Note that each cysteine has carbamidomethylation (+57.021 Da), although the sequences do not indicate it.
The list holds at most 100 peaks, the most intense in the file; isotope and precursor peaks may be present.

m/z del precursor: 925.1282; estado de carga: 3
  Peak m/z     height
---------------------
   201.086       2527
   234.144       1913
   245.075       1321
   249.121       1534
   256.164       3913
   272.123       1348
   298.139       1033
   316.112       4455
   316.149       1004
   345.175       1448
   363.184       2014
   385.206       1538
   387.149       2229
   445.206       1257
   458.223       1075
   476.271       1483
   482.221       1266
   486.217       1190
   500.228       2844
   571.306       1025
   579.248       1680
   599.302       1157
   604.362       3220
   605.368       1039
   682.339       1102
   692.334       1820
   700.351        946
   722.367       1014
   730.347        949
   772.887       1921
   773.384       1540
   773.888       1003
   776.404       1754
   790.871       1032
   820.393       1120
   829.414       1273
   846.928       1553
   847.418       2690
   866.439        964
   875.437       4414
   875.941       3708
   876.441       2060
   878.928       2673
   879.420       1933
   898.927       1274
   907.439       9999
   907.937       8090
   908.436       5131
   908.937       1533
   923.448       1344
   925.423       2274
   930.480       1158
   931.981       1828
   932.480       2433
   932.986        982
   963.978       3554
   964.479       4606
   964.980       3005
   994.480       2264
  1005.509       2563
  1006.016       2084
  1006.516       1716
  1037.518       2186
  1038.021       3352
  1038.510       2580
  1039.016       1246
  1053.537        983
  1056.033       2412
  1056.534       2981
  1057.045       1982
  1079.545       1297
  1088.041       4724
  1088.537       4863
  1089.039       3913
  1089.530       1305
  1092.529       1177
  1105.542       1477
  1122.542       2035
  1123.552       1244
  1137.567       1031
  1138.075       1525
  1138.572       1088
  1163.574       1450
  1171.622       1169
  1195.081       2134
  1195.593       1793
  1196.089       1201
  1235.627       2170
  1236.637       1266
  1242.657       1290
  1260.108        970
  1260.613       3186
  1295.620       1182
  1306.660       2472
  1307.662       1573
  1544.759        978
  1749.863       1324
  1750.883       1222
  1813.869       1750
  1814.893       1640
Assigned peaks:
201.086,int(AE)
234.144,y_2
245.075,int(ED)
249.121,int(TF)
256.164,b_3
272.123,int(AAE)
298.139,int(DVT-H2O)
316.112,int(AED)
316.149,int(DVT)
345.175,y_3-H2O
363.184,y_3
385.206,b_4
387.149,int(AAED)
476.271,y_4
482.221,b_5-H2O
500.228,b_5
571.306,a_6
599.302,b_6
604.362,y_5
605.368,y_5 isotope
682.339,b_7-H2O
700.351,b_7
722.367,y_13 2+
772.887,y_14 2+
773.384,y_14 2+ isotope
773.888,y_14 2+ 2nd isotope
776.404,y_7
829.414,b_8-H2O
846.928,y_16-CH4SO 2+
847.418,b_8
875.437,y_17-CH4SO 2+
875.941,y_17-CH4SO 2+ isotope
876.441,y_17-CH4SO 2+ 2nd isotope
878.928,y_16 2+
898.927,y_17-NH3 2+
907.439,y_17 2+
907.937,y_17 2+ isotope
908.436,y_17 2+ 2nd isotope
908.937,y_17 2+ 3rd isotope
923.448,y_8
930.480,y_9-CH4SO
931.981,y_18-CH4SO 2+
932.480,y_18-CH4SO 2+ isotope
932.986,y_18-CH4SO 2+ 2nd isotope
963.978,y_18 2+
964.479,y_18 2+ isotope
964.980,y_18 2+ 2nd isotope
994.480,y_9
1005.509,y_19-CH4SO 2+
1006.016,y_19-CH4SO 2+ isotope
1006.516,y_19-CH4SO 2+ 2nd isotope
1037.518,y_19 2+
1038.021,y_19 2+ isotope
1056.033,y_20-CH4SO 2+
1056.534,y_20-CH4SO 2+ isotope
1057.045,y_20-CH4SO 2+ 2nd isotope
1088.041,y_20 2+
1088.537,y_20 2+ isotope
1089.039,y_20 2+ 2nd isotope
1122.542,y_10
1123.552,y_10 isotope
1137.567,y_21 2+
1138.075,y_21 2+ isotope
1138.572,y_21 2+ 2nd isotope
1171.622,y_11-CH4SO
1195.081,y_22 2+
1195.593,y_22 2+ isotope
1196.089,y_22 2+ 2nd isotope
1235.627,y_11
1236.637,y_11 isotope
1242.657,y_12-CH4SO
1306.660,y_12
1307.662,y_12 isotope
1544.759,y_14
1749.863,y_17-CH4SO
1813.869,y_17
Best match: LAAEDVTFIGPDTHAIQAM[+15.9949]GDKIESK
Confidence in the match: 99%
Runners-up: n/a
Mods: oxidation on M19
Monoisotopic mass: 2772.3640 Da
Error: -0.4 ppm
Backbone bonds with an ion: 20 of 25
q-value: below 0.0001

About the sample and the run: Sample: Mus musculus. The sample: treatment: proximity labeling with Lamp1 bait. The digestion used trypsin. Mass spectrometer: Q Exactive. Fragmentation method: HCD.